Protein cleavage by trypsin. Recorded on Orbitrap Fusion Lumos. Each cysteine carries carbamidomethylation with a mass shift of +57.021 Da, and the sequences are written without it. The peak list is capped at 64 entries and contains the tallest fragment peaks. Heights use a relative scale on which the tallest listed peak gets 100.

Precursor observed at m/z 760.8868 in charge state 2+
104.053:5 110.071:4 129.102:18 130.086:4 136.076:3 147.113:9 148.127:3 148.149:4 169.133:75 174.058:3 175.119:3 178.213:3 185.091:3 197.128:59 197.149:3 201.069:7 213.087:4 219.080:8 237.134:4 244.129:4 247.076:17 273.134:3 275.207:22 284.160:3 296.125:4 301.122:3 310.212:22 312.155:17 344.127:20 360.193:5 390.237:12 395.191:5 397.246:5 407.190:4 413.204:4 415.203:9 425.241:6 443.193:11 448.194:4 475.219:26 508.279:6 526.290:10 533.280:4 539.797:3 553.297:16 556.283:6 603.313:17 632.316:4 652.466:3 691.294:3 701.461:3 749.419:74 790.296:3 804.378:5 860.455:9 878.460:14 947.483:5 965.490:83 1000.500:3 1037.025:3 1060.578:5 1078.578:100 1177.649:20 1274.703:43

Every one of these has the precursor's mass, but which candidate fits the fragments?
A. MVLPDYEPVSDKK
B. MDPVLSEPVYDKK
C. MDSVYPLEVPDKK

Which one? B, MDPVLSEPVYDKK.

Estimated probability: 99%
Ion assignments: y1 +K = 147.11, y2 +K = 275.21, y3 +D = 390.24, y4 +Y = 553.30, y6 +PV = 749.42, y7 +E = 878.46, y8 +S = 965.49, y9 +L = 1078.58, y9++ = 539.80, y10 +V = 1177.65, y11 +P = 1274.70, b2 +MD = 247.08, b3 +P = 344.13, b4 +V = 443.19, b5 +L = 556.28, y1-H2O = 129.10, y1-NH3 = 130.09, y7-H2O = 860.46, y8-H2O = 947.48, y9-H2O = 1060.58, a2 = 219.08, a4 = 415.20, PV-CO internal = 169.13, DP-CO internal = 185.09, PV internal = 197.13, DP internal = 213.09, DK internal = 244.13, PVL internal = 310.21, DPV internal = 312.16, PVY internal = 360.19, PVLS internal = 397.25, YDK internal = 407.19, SEPV internal = 413.20, DPVL internal = 425.24, PVYD internal = 475.22, PVLSE internal = 526.29, PVYDK internal = 603.31, imm(M) = 104.05, imm(Y) = 136.08